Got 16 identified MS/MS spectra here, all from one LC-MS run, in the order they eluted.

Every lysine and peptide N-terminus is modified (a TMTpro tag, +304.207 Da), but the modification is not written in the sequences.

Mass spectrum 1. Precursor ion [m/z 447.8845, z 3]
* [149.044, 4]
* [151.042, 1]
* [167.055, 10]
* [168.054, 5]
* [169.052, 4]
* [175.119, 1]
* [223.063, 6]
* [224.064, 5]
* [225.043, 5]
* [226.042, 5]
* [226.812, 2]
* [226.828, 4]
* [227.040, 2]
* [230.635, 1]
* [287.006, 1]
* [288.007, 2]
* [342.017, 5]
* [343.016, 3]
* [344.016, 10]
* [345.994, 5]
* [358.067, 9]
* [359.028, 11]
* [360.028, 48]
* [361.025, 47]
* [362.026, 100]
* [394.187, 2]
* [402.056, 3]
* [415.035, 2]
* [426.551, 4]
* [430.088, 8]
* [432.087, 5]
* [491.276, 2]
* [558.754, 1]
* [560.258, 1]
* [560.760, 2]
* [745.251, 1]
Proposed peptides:
#1 ADM(ox)EDRER (confidence 0.90)
Theoretical neutral mass: 1340.6315 Da
Matched intensity: 3%
Peak annotations: 175.119 = y1, 230.635 = y3²⁺, 426.551 = prec-CH4SO³⁺, 491.276 = b2

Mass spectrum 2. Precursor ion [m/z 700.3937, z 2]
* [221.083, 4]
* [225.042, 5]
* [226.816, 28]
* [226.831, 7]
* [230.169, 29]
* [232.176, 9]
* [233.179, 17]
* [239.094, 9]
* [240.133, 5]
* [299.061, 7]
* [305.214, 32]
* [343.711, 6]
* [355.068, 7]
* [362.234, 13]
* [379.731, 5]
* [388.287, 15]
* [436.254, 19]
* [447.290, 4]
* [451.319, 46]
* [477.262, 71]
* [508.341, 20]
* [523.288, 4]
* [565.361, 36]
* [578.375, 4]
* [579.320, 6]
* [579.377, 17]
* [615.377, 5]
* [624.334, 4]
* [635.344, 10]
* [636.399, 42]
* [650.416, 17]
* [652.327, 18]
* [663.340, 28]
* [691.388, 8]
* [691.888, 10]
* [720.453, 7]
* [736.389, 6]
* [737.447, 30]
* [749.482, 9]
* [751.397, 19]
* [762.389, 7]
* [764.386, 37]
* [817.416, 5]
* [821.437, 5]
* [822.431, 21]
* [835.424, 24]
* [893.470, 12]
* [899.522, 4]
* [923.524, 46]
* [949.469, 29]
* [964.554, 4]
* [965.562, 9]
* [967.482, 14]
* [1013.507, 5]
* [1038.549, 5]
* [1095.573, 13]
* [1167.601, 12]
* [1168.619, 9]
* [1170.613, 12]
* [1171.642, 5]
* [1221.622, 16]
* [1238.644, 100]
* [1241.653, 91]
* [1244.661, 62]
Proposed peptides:
#1 GDWTANK (confidence 0.99)
Theoretical neutral mass: 1398.7753 Da
Matched intensity: 40%
Peak annotations: 305.214 = tag ion, 362.234 = b1, 451.319 = y1, 477.262 = b2, 565.361 = y2, 635.344 = a3, 636.399 = y3, 663.340 = b3, 691.388 = prec-H2O²⁺, 691.888 = prec-H2O²⁺ iso1, 736.389 = a4, 737.447 = y4, 764.386 = b4, 817.416 = b5-H2O, 835.424 = b5, 923.524 = y5, 949.469 = b6, 1038.549 = y6
Likely also present: MSEVAAGK (2+), giving 508.341 = y2, 523.288 = b2, 579.377 = y3, 650.416 = y4, 652.327 = b3, 749.482 = y5, 751.397 = b4, 822.431 = b5, 893.470 = b6, 965.562 = y7

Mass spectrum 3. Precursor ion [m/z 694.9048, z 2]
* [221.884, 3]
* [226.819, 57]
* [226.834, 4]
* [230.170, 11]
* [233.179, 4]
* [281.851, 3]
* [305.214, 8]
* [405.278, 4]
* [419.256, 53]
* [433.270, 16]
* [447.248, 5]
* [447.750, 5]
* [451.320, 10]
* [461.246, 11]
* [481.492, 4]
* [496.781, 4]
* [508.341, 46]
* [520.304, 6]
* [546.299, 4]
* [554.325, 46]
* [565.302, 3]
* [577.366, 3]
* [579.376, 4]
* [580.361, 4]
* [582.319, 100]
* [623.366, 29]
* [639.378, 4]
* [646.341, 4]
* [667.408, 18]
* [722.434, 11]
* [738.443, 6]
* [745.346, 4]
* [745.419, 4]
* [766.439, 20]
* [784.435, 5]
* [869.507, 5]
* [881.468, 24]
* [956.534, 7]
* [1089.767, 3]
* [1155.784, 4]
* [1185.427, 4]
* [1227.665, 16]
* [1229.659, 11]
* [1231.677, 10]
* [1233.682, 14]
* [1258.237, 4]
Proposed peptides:
#1 QSFVDGK (confidence 0.99)
Theoretical neutral mass: 1387.7957 Da
Matched intensity: 31%
Peak annotations: 305.214 = tag ion, 405.278 = a1, 433.270 = b1, 451.320 = y1, 508.341 = y2, 520.304 = b2, 623.366 = y3, 639.378 = a3, 722.434 = y4, 738.443 = a4, 766.439 = b4, 869.507 = y5, 881.468 = b5, 956.534 = y6

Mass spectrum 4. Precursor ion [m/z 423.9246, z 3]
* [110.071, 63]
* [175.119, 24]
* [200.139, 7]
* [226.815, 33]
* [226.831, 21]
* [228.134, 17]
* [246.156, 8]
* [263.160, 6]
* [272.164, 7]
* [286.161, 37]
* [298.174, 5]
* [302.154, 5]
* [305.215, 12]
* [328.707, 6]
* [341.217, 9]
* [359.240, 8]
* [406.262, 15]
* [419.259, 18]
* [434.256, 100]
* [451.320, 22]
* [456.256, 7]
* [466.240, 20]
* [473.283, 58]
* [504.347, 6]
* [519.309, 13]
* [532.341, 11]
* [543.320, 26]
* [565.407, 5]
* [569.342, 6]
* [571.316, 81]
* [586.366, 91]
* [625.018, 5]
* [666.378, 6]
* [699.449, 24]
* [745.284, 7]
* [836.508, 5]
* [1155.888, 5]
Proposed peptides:
#1 EHIINLAR (confidence 0.99)
Theoretical neutral mass: 1268.7526 Da
Matched intensity: 75%
Peak annotations: 110.071 = immonium H, 175.119 = y1, 200.139 = int. IN-CO, 228.134 = int. IN, 246.156 = y2, 286.161 = b2²⁺, 305.215 = tag ion, 341.217 = int. IIN, 359.240 = y3, 406.262 = a1, 434.256 = b1, 456.256 = y4-NH3, 473.283 = y4, 543.320 = a2, 569.342 = y5-NH3, 571.316 = b2, 586.366 = y5, 699.449 = y6, 836.508 = y7

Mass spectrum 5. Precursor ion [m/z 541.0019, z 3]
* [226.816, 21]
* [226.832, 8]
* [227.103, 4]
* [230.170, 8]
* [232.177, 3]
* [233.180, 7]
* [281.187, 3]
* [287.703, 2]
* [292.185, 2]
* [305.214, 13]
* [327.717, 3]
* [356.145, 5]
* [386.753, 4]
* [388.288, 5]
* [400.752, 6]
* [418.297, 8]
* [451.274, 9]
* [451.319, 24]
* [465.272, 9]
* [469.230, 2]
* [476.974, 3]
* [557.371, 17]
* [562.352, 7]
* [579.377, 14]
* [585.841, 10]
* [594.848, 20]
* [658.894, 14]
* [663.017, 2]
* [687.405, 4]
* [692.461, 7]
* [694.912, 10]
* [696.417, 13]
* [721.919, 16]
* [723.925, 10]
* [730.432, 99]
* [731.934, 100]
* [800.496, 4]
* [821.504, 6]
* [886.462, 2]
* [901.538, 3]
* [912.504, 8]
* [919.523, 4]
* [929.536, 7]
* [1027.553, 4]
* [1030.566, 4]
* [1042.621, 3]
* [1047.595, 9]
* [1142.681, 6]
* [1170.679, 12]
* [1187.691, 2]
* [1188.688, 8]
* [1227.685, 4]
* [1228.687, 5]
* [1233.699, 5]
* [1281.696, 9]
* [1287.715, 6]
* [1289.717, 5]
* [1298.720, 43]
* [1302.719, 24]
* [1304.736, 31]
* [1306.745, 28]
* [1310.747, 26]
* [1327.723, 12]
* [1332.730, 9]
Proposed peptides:
#1 LRPEELQK (confidence 0.99)
Theoretical neutral mass: 1619.9856 Da
Matched intensity: 24%
Peak annotations: 287.703 = b2²⁺, 305.214 = tag ion, 327.717 = b3-NH3²⁺, 356.145 = int. PEE, 400.752 = b4²⁺, 418.297 = b1, 451.319 = y1, 465.272 = b5²⁺, 469.230 = int. PEEL, 557.371 = b2-NH3, 562.352 = y2-NH3, 579.377 = y2, 585.841 = b7²⁺, 692.461 = y3, 800.496 = b4, 821.504 = y4, 901.538 = a5, 912.504 = b5-NH3, 929.536 = b5, 1030.566 = y6-NH3, 1042.621 = b6, 1047.595 = y6, 1142.681 = a7, 1170.679 = b7

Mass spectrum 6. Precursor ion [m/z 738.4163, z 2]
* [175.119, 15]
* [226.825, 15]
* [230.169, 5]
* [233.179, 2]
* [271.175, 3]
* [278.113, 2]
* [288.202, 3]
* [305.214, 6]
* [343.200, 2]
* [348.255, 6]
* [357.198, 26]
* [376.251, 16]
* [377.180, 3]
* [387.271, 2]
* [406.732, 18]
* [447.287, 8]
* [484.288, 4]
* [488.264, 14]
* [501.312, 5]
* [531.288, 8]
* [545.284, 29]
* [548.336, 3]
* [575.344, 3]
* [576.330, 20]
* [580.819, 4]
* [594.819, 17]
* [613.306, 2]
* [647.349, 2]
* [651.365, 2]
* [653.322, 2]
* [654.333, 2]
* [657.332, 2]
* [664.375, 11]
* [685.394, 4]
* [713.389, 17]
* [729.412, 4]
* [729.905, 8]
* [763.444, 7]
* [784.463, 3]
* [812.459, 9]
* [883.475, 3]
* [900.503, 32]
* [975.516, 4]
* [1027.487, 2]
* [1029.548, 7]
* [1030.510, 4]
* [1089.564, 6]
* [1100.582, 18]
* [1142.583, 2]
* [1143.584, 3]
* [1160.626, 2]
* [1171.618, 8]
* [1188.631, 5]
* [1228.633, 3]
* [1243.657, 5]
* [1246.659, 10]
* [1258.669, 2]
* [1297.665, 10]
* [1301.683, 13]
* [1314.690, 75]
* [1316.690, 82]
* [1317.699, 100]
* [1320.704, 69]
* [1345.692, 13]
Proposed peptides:
#1 AAEHVYNVLR (confidence 0.99)
Theoretical neutral mass: 1474.8217 Da
Matched intensity: 39%
Peak annotations: 175.119 = y1, 271.175 = y2-NH3, 288.202 = y2, 305.214 = tag ion, 348.255 = a1, 376.251 = b1, 377.180 = int. VYN, 387.271 = y3, 406.732 = b5²⁺, 447.287 = b2, 484.288 = y4-NH3, 488.264 = b6²⁺, 501.312 = y4, 545.284 = b7²⁺, 548.336 = a3, 576.330 = b3, 594.819 = b8²⁺, 647.349 = y5-NH3, 651.365 = b9²⁺, 664.375 = y5, 685.394 = a4, 713.389 = b4, 729.412 = prec-H2O²⁺, 729.905 = prec-NH3²⁺, 763.444 = y6, 784.463 = a5, 812.459 = b5, 883.475 = y7-NH3, 900.503 = y7, 975.516 = b6, 1029.548 = y8, 1089.564 = b7, 1100.582 = y9, 1188.631 = b8

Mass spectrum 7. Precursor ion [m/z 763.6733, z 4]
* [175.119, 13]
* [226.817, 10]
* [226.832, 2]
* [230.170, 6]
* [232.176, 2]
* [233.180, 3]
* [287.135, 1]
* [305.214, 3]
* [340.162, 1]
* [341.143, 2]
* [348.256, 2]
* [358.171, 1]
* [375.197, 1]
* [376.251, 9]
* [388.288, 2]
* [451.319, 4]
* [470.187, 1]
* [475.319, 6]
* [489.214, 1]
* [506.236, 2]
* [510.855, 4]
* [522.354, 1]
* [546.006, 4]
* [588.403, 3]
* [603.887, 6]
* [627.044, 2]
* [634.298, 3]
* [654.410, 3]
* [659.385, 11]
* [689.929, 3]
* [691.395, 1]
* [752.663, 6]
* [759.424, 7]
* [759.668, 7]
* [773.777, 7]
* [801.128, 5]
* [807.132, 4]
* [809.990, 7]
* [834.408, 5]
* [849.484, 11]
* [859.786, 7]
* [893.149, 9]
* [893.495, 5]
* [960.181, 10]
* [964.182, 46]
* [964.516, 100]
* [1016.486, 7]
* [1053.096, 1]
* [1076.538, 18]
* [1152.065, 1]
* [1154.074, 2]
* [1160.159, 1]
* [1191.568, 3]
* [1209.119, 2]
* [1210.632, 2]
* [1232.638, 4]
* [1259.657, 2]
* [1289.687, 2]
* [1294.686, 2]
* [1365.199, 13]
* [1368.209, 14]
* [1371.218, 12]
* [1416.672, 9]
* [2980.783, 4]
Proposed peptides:
#1 AVIKGETATRPQDEITVQMAER (confidence 0.99)
Theoretical neutral mass: 3050.6680 Da
Matched intensity: 37%
Peak annotations: 175.119 = y1, 287.135 = y2-NH3, 305.214 = tag ion, 341.143 = int. PQD, 348.256 = a1, 358.171 = y3-NH3, 375.197 = y3, 376.251 = b1, 470.187 = int. PQDE, 475.319 = b2, 489.214 = y4-NH3, 506.236 = y4, 510.855 = b4²⁺, 546.006 = b10³⁺, 588.403 = b3, 603.887 = b6²⁺, 634.298 = y5, 654.410 = b7²⁺, 659.385 = b13³⁺, 689.929 = b8²⁺, 759.424 = prec-NH3⁴⁺, 773.777 = b16³⁺, 809.990 = b10-NH3²⁺, 834.408 = y7, 849.484 = b18³⁺, 859.786 = y20³⁺, 1016.486 = y18²⁺, 1053.096 = b14²⁺, 1076.538 = y9, 1160.159 = b16²⁺, 1191.568 = y10, 1232.638 = y19²⁺, 1416.672 = y12

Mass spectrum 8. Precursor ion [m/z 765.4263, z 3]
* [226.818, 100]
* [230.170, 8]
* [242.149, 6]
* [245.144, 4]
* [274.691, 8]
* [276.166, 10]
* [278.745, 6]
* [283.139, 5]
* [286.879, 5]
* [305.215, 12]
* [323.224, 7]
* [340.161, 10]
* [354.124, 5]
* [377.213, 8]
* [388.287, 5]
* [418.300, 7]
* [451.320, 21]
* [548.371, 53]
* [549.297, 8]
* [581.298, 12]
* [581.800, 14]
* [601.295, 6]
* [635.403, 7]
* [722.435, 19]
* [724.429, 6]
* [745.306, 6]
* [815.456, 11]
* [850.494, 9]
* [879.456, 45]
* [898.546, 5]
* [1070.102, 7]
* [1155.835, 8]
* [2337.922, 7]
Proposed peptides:
#1 LM(ox)EANPNAGIIQSSPK (confidence 0.90)
Theoretical neutral mass: 2293.2597 Da
Matched intensity: 48%
Peak annotations: 242.149 = int. AGI, 274.691 = y2²⁺, 283.139 = int. ANP, 305.215 = tag ion, 340.161 = int. PNAG, 418.300 = b1, 451.320 = y1, 548.371 = y2, 635.403 = y3, 722.435 = y4, 815.456 = b5-CH4SO, 850.494 = y5, 879.456 = b5

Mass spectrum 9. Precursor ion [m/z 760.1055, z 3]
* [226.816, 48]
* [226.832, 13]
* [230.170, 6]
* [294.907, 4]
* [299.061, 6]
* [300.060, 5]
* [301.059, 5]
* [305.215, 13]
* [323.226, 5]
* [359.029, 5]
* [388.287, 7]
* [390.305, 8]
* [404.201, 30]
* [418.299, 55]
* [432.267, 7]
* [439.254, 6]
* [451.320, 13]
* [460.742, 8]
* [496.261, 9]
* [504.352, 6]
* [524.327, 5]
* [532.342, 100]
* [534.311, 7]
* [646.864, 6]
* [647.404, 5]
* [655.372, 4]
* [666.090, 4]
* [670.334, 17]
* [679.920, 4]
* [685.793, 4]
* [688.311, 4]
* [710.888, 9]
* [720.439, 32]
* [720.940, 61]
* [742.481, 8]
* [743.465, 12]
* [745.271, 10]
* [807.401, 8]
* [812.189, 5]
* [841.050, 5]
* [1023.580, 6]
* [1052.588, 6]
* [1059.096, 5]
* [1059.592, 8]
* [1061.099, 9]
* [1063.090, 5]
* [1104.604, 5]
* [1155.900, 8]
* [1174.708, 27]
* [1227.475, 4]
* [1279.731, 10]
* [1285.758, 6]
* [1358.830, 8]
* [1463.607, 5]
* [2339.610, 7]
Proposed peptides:
#1 YSDHIALPVEIEKR (confidence 0.90)
Theoretical neutral mass: 2277.2978 Da
Matched intensity: 19%
Peak annotations: 305.215 = tag ion, 404.201 = b4²⁺, 460.742 = b5²⁺, 496.261 = b6²⁺, 670.334 = b3, 679.920 = y9²⁺, 807.401 = b4, 1104.604 = b7, 1174.708 = y7, 1358.830 = y9

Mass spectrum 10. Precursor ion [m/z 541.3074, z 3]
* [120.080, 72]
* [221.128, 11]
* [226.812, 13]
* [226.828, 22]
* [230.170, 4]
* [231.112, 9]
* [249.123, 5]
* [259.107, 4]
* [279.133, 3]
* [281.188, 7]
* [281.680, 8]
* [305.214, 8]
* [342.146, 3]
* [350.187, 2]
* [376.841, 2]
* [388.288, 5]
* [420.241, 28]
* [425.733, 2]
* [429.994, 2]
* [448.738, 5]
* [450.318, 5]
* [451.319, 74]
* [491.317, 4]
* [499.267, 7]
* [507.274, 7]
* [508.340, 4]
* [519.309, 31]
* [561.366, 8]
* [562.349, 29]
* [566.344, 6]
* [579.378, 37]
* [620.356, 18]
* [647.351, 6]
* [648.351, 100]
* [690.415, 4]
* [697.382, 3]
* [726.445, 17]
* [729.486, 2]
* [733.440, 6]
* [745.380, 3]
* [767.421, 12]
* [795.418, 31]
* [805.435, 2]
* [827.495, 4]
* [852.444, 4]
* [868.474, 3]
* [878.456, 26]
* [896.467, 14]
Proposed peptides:
#1 DVEFTFQK (confidence 0.99)
Theoretical neutral mass: 1620.9009 Da
Matched intensity: 80%
Peak annotations: 120.080 = immonium F, 221.128 = int. FT-CO, 231.112 = int. FT-H2O, 249.123 = int. FT, 281.680 = y2-NH3²⁺, 305.214 = tag ion, 420.241 = b1, 451.319 = y1, 491.317 = a2, 519.309 = b2, 561.366 = y2-H2O, 562.349 = y2-NH3, 579.378 = y2, 620.356 = a3, 648.351 = b3, 726.445 = y3, 767.421 = a4, 795.418 = b4, 827.495 = y4, 868.474 = a5, 878.456 = b5-H2O, 896.467 = b5

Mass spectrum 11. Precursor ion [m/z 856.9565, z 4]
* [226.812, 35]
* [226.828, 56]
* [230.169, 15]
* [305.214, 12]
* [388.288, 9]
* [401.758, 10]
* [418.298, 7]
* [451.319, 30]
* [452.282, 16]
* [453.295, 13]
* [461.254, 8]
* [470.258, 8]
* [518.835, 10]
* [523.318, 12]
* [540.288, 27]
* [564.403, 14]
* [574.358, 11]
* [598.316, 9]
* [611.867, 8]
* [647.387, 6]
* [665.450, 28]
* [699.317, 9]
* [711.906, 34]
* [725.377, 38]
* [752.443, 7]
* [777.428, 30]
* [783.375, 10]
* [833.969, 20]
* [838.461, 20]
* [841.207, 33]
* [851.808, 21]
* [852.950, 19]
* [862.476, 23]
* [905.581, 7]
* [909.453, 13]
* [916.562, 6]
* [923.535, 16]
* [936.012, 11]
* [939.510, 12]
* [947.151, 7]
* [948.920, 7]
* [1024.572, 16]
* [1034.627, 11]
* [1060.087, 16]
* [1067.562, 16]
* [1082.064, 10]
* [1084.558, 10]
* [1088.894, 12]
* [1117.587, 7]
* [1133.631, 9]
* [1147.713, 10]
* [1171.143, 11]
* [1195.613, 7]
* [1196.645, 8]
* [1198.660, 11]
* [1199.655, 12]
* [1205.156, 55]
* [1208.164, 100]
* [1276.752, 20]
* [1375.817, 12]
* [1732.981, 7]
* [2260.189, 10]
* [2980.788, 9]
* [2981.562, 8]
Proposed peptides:
#1 IKGEGEAEMLGFYEAM(ox)QNHTIK (confidence 0.99)
Theoretical neutral mass: 3423.7988 Da
Matched intensity: 24%
Peak annotations: 305.214 = tag ion, 401.758 = y4²⁺, 418.298 = b1, 451.319 = y1, 518.835 = b4²⁺, 564.403 = y2, 611.867 = b6²⁺, 647.387 = b7²⁺, 665.450 = y3, 711.906 = b8²⁺, 777.428 = b9²⁺, 833.969 = b10²⁺, 862.476 = b11²⁺, 936.012 = b12²⁺, 1082.064 = b14²⁺, 1117.587 = b15²⁺
Likely also present: FASDITQQVELEQAVKR (3+), giving 523.318 = b2, 725.377 = b4, 838.461 = b5, 905.581 = y5, 939.510 = b6, 1034.627 = y6, 1067.562 = b7, 1147.713 = y7, 1276.752 = y8, 1375.817 = y9, 1732.981 = y12

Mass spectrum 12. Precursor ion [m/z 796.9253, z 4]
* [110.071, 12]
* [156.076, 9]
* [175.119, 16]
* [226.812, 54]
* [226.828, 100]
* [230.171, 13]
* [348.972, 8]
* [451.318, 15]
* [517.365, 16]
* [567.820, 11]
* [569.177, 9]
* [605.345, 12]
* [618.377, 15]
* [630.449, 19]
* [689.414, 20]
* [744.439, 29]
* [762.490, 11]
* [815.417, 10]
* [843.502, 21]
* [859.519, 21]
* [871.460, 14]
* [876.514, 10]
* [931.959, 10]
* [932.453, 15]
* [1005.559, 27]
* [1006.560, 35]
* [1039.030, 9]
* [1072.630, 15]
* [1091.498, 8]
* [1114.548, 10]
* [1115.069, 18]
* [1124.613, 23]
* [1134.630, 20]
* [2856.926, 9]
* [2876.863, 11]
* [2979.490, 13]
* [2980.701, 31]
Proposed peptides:
#1 EALALGVNHIDTSDFYGPHVTNQIIR (confidence 0.90)
Theoretical neutral mass: 3183.6638 Da
Matched intensity: 31%
Peak annotations: 110.071 = immonium H, 175.119 = y1, 567.820 = y10²⁺, 605.345 = b9²⁺, 618.377 = b3, 689.414 = b4, 744.439 = y6, 843.502 = y7, 859.519 = b6, 931.959 = y16²⁺, 932.453 = y16²⁺ iso1, 1072.630 = b8, 1134.630 = y10

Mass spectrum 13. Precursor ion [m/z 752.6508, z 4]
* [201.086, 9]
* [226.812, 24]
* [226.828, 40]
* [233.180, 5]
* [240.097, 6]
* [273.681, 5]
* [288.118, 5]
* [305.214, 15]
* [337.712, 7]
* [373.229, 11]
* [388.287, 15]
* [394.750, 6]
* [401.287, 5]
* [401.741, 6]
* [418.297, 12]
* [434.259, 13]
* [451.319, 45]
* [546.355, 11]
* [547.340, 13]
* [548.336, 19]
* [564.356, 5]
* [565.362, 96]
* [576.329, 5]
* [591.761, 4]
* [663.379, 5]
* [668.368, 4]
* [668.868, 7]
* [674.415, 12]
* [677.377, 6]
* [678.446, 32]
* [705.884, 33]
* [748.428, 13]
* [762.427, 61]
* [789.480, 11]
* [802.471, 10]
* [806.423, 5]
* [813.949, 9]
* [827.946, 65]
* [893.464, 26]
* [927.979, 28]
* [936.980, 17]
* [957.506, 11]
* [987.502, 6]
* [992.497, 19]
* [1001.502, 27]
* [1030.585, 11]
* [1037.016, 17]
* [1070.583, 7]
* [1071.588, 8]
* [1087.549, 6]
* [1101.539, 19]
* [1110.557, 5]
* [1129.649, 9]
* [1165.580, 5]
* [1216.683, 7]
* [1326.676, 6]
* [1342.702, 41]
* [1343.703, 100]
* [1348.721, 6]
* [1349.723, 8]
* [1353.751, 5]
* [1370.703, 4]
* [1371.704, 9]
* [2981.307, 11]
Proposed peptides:
#1 LQQAGIDVSHGLMMSEAEQLNK (confidence 0.99)
Theoretical neutral mass: 3006.5764 Da
Matched intensity: 60%
Peak annotations: 201.086 = int. EA, 288.118 = int. SEA, 305.214 = tag ion, 418.297 = b1, 451.319 = y1, 546.355 = b2, 548.336 = y2-NH3, 565.362 = y2, 668.368 = b10-H2O²⁺, 668.868 = b10-H2O²⁺ iso1, 674.415 = b3, 677.377 = b10²⁺, 678.446 = y3, 705.884 = b11²⁺, 762.427 = b12²⁺, 789.480 = y4-NH3, 802.471 = b5, 827.946 = b13²⁺, 893.464 = b14²⁺, 927.979 = b15-H2O²⁺, 936.980 = b15²⁺, 992.497 = b16-H2O²⁺, 1001.502 = b16²⁺, 1030.585 = b7, 1037.016 = b17²⁺, 1101.539 = b18²⁺, 1129.649 = b8, 1165.580 = b19²⁺, 1216.683 = b9, 1353.751 = b10

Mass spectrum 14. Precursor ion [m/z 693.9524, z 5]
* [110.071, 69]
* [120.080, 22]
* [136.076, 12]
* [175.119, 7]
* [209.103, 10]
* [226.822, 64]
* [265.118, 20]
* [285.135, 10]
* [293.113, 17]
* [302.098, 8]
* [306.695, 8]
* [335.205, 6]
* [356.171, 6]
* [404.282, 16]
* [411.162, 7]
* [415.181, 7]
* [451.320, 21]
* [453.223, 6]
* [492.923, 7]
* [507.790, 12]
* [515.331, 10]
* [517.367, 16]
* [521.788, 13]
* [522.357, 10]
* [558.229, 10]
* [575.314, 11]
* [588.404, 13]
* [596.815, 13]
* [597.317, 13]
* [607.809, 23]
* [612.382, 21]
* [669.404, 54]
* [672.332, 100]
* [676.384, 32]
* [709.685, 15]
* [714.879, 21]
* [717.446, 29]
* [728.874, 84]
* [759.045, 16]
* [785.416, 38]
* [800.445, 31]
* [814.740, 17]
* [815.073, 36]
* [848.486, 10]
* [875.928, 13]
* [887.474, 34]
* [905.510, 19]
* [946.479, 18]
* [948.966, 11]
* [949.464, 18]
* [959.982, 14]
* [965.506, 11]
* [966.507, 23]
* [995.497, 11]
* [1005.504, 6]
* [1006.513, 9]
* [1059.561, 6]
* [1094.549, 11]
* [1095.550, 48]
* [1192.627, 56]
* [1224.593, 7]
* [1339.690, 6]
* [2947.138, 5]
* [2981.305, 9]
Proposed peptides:
#1 VLAEMGHGDEIIFSDAHFPAHSMGPQVIR (confidence 0.99)
Theoretical neutral mass: 3464.7294 Da
Matched intensity: 69%
Peak annotations: 110.071 = immonium H, 120.080 = immonium F, 175.119 = y1, 209.103 = int. AH, 285.135 = int. HF, 302.098 = int. GDE, 306.695 = y5²⁺, 335.205 = y6²⁺, 356.171 = int. AHF, 404.282 = b1, 411.162 = int. SDAH, 415.181 = int. GDEI, 453.223 = int. AHFP, 492.923 = y13³⁺, 515.331 = y4, 517.367 = b2, 521.788 = b7²⁺, 588.404 = b3, 596.815 = y11²⁺, 597.317 = y11²⁺ iso1, 607.809 = b9²⁺, 612.382 = y5, 669.404 = y6, 672.332 = b10²⁺, 709.685 = b17³⁺, 717.446 = b4, 728.874 = b11²⁺, 785.416 = b12²⁺, 800.445 = y7, 814.740 = b20³⁺, 815.073 = b20³⁺ iso1, 848.486 = b5, 887.474 = y8, 905.510 = b6, 948.966 = y17²⁺, 949.464 = y17²⁺ iso1, 959.982 = b15²⁺, 995.497 = b16²⁺, 1005.504 = y18²⁺, 1192.627 = y11, 1339.690 = y12

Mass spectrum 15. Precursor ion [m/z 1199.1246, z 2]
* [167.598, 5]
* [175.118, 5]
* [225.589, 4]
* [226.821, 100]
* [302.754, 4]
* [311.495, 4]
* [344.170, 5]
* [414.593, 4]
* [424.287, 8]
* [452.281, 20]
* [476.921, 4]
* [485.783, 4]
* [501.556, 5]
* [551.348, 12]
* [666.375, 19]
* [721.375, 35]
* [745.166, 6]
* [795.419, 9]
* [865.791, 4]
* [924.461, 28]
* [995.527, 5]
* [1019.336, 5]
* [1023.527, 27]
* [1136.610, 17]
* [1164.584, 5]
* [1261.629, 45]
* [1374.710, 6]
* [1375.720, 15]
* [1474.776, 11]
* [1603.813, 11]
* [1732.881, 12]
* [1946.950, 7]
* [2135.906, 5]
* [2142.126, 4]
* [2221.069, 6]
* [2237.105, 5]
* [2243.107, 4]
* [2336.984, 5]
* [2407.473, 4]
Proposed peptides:
#1 FVDEEVLPGTGLDAAAFWR (confidence 0.99)
Theoretical neutral mass: 2396.2337 Da
Matched intensity: 51%
Peak annotations: 175.118 = y1, 344.170 = y2-NH3, 424.287 = a1, 452.281 = b1, 551.348 = b2, 666.375 = b3, 721.375 = y6, 795.419 = b4, 924.461 = b5, 995.527 = a6, 1023.527 = b6, 1136.610 = b7, 1164.584 = y11, 1261.629 = y12, 1374.710 = y13

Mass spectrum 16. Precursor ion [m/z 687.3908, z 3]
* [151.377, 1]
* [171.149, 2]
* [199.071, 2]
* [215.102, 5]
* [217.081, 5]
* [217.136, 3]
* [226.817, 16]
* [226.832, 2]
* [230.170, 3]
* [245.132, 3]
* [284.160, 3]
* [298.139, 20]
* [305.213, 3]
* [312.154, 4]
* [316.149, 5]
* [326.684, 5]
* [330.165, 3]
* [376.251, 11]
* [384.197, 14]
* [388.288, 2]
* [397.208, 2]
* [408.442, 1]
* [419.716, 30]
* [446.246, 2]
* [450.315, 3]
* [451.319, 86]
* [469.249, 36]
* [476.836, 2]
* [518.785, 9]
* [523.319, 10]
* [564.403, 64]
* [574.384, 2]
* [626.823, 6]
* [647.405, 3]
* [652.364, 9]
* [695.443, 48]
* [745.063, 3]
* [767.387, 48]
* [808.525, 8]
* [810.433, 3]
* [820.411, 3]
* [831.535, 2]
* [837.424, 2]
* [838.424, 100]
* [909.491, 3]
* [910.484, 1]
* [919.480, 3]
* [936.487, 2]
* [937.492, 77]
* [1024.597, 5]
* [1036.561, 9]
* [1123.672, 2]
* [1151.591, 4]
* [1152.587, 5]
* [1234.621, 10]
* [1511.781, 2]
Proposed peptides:
#1 AFEDAVVDTLMIK (confidence 0.99)
Theoretical neutral mass: 2059.1521 Da
Matched intensity: 78%
Peak annotations: 199.071 = int. DT-H2O, 215.102 = int. VD, 217.081 = int. DT, 217.136 = int. LM-CO, 245.132 = int. LM, 298.139 = int. VDT-H2O, 305.213 = tag ion, 312.154 = int. DTL-H2O, 316.149 = int. VDT, 330.165 = int. DTL, 376.251 = b1, 451.319 = y1, 523.319 = b2, 564.403 = y2, 652.364 = b3, 695.443 = y3, 767.387 = b4, 808.525 = y4, 810.433 = a5, 820.411 = b5-H2O, 838.424 = b5, 919.480 = b6-H2O, 937.492 = b6, 1024.597 = y6, 1036.561 = b7, 1123.672 = y7, 1151.591 = b8, 1152.587 = b8 iso1, 1234.621 = b9-H2O

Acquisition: Protein cleavage by trypsin. Source instrument: Orbitrap Fusion Lumos.